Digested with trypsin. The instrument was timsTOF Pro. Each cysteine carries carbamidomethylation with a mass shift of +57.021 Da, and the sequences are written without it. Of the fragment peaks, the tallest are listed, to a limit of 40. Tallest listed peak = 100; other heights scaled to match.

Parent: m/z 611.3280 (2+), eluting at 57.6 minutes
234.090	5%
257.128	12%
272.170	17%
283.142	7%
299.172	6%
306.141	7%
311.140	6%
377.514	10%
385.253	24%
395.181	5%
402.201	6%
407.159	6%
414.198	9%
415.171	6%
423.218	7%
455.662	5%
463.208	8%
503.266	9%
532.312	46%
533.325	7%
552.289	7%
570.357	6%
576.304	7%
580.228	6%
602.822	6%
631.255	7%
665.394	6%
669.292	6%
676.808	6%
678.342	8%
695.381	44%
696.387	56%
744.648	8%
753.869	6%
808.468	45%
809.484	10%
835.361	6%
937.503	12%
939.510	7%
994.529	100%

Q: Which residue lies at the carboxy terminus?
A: It is arginine (R).

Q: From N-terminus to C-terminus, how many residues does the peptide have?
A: Its length is 10 residues.

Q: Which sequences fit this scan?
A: {"NLGELYFLPR": "almost certain"}

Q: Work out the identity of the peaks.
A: y2 at 272.170; y3 at 385.253; b4 at 414.198; prec-NH3(2+) at 602.822; y5 at 695.381; y6 at 808.468; y7 at 937.503; y8 at 994.529

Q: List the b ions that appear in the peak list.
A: b4.

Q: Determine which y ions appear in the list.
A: y2, y3, y5, y6, y7 and y8.